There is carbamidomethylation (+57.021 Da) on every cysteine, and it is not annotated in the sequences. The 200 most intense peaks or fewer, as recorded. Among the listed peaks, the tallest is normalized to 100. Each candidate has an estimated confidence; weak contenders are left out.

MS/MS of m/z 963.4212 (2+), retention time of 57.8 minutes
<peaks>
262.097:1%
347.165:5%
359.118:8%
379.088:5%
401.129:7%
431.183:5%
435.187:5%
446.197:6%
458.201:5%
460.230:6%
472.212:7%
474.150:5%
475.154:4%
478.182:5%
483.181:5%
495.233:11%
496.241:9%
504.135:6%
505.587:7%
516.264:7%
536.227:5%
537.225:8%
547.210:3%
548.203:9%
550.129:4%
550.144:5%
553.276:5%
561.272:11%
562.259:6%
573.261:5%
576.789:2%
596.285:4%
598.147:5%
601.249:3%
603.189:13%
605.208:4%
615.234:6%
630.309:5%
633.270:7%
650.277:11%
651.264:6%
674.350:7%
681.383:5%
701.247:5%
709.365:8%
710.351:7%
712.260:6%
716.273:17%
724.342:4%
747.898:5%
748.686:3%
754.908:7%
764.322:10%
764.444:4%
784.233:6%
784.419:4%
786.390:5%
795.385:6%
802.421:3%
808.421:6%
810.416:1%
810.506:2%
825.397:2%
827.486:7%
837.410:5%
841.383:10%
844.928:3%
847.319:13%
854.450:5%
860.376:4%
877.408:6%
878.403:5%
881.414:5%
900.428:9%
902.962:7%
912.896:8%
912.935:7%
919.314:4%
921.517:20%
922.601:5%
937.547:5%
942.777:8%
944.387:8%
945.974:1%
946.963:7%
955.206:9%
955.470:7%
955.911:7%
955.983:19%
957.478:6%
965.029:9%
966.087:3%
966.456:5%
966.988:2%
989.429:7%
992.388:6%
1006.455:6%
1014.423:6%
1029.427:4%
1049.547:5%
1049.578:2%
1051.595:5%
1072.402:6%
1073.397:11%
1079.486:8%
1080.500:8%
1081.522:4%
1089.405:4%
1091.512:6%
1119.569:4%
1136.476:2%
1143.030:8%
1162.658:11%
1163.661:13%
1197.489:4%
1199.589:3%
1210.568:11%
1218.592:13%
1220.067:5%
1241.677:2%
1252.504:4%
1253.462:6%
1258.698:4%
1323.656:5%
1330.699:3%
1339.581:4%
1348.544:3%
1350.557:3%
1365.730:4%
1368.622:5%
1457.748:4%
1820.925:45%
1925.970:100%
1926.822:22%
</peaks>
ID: DENDELMNQYLTNNGR (90%)
Mods: none
Precursor mass error: +3.0 ppm
Matched intensity: 13%
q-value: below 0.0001
Source protein: Thiol-disulfide isomerase or thioredoxin (SAMN05444388_11195, A0A1M5TEG4)
Protein's organism: Flavobacterium johnsoniae
Order not fixed by the main ion series: D1-E2, N8-Q9, N13-R16
Annotation:
ion	m/z
b_3	359.118
y_4	460.230
b_4	474.150
y_5	561.272
b_5	603.189
y_6	674.350
b_6	716.273
y_7	837.410
y_14 2+	841.383
b_7	847.319
b_9-NH3	1072.402
b_9	1089.405
y_10	1210.568
y_11	1323.656
b_11-NH3	1348.544

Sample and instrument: Taxon: Flavobacterium johnsoniae. Recorded for this sample: medium: CYE medium. The protease used was trypsin. Instrument: timsTOF Pro.